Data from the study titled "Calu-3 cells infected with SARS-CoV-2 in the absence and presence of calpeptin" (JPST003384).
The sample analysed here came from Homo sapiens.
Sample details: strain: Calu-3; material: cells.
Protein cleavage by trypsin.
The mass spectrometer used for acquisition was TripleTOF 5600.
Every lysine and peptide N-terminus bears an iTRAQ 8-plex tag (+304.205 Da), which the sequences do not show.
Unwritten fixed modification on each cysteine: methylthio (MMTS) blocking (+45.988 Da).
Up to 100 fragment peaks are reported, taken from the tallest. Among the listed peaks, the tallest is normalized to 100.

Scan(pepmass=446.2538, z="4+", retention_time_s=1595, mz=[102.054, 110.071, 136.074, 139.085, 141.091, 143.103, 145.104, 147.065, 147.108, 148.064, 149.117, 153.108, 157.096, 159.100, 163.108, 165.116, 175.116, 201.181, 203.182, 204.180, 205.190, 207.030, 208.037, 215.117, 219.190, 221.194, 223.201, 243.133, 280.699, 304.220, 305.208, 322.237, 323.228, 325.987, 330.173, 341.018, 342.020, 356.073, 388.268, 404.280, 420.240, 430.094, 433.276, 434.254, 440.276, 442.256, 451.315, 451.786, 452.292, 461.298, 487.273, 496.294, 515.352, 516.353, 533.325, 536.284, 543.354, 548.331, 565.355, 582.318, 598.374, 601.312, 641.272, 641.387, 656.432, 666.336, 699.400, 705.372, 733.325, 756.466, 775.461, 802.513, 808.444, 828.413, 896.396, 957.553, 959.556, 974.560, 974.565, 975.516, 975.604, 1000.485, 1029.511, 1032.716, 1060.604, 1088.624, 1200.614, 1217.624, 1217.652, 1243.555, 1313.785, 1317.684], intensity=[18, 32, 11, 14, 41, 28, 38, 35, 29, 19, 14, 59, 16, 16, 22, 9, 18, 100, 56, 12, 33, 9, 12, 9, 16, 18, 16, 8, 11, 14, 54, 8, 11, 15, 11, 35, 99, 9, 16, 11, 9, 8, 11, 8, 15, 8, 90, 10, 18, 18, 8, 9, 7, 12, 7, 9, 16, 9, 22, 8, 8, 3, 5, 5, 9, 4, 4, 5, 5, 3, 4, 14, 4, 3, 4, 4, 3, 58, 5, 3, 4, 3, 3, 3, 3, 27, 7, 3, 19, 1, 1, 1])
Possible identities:
#1 VRIEGDNENK - 99%
Chemical formula: C61[13C]14H128N22[15N]2O25; Calculated mass: 1780.9893 Da; Error: -1.8 ppm; Share of listed intensity explained: 20%; Cleavages seen: 6 of 9; Source protein: RNA-binding protein FXR1 (FXR1, P51114); Organism: Homo sapiens; Residues the ladder does not order: I3-E4, G5-D6, N7-E8
Explained peaks:
y1 +K	451.315
y2 +N	565.355
y4 +NE	808.444
b1 +V	404.280
b2^2+ +R	280.699
b4 +IE	802.513
b6 +GD	974.560
b8 +NE	1217.652
b9^2+ +N	666.336
y2-17	548.331
b2-17	543.354
b3-17	656.432
b7-17^2+	536.284
b8-17	1200.614
immonium E	102.054